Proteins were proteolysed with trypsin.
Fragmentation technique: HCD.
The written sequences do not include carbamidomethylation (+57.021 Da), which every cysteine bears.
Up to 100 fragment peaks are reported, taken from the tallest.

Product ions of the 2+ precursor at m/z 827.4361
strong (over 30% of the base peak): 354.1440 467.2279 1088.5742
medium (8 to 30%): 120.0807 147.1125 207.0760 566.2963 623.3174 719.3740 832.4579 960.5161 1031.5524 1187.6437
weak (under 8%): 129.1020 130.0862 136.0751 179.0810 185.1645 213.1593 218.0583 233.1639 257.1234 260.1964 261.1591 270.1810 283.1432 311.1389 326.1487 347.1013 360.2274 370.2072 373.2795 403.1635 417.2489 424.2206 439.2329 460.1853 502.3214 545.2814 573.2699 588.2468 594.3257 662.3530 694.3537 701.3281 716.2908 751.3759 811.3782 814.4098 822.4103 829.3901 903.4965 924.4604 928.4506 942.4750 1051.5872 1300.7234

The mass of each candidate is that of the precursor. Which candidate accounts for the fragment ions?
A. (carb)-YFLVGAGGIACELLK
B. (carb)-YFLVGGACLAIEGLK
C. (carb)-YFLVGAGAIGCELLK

C, sequence (carb)-YFLVGAGAIGCELLK. The b and y ions that match come to 19 for A, 14 for B and 22 for C.

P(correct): 0.99
Peaks accounted for:
- 120.0807: Imm-F
- 129.1020: y1-H2O
- 130.0862: y1-NH3
- 136.0751: Imm-Y
- 147.1125: y1
- 179.0810: a1
- 185.1645: int LV-CO
- 207.0760: b1
- 213.1593: int LV
- 218.0583: int GC
- 233.1639: int FL-CO
- 257.1234: int GAGA
- 260.1964: y2
- 261.1591: int FL
- 270.1810: int LVG
- 326.1487: a2
- 347.1013: int GCE
- 354.1440: b2
- 360.2274: int FLV
- 373.2795: y3
- 403.1635: int CEL
- 417.2489: int FLVG
- 439.2329: a3
- 460.1853: int IGCE
- 467.2279: b3
- 502.3214: y4
- 566.2963: b4
- 594.3257: y12^2
- 623.3174: b5
- 662.3530: y5
- 694.3537: b6
- 719.3740: y6
- 751.3759: b7
- 822.4103: b8
- 832.4579: y7
- 903.4965: y8
- 960.5161: y9
- 1031.5524: y10
- 1088.5742: y11
- 1187.6437: y12
- 1300.7234: y13